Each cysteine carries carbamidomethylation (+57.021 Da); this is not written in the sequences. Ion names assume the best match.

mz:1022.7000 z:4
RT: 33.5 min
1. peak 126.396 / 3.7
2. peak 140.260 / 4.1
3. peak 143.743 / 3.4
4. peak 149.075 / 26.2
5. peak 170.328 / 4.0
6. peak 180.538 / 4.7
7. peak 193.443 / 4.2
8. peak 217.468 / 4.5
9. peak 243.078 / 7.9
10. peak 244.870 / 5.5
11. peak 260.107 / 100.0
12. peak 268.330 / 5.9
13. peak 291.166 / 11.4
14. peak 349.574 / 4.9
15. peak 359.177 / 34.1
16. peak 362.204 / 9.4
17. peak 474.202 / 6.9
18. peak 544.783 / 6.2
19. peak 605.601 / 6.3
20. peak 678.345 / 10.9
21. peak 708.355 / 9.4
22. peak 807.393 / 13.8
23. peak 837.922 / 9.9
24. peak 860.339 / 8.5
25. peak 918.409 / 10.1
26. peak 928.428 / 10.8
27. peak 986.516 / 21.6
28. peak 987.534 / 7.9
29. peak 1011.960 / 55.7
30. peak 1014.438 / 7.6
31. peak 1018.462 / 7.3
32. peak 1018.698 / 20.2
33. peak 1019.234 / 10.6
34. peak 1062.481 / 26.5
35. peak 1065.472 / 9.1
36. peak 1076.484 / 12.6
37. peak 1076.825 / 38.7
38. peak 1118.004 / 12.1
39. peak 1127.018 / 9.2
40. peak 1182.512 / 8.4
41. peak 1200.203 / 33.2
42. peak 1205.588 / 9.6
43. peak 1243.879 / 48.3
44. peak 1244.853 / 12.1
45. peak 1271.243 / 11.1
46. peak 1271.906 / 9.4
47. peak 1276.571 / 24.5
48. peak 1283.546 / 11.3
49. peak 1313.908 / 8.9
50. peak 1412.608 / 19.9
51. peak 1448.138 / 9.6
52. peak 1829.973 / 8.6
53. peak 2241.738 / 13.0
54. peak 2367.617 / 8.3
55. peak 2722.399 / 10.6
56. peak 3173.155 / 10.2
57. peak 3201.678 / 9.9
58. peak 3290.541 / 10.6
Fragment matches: y3 (291.166) | y4 (362.204) | y7 (678.345) | y8 (807.393) | y12 (1283.546) | y13 (1412.608) | y19++ (1011.960) | y20++ (1062.481) | y21++ (1127.018) | y26++ (1448.138) | y29+++ (1076.825) | y33+++ (1243.879) | b2 (260.107) | b3 (359.177) | b4 (474.202) | b7 (860.339) | b15++ (918.409) | b31+++ (1200.203) | y21-H2O++ (1118.004) | y22-NH3++ (1182.512) | b2-NH3 (243.078) | precursor-NH3++++ (1018.462)
Call: MQVDQEEPHVEEQQQQ(deam)TPAENKAESEEMETSQAGSK 45%; alternatively MQVDQEEPHVEEQ(deam)QQQTPAENKAESEEMETSQAGSK 10%; alternatively MQVDQEEPHVEEQQQ(deam)QTPAENKAESEEMETSQAGSK 10%; alternatively MQVDQEEPHVEEQQ(deam)QQTPAENKAESEEMETSQAGSK 10%
Same sequence; the site is what is uncertain.

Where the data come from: The sample was prepared from Homo sapiens. Peptides were generated by digestion with trypsin. Fragmentation | HCD.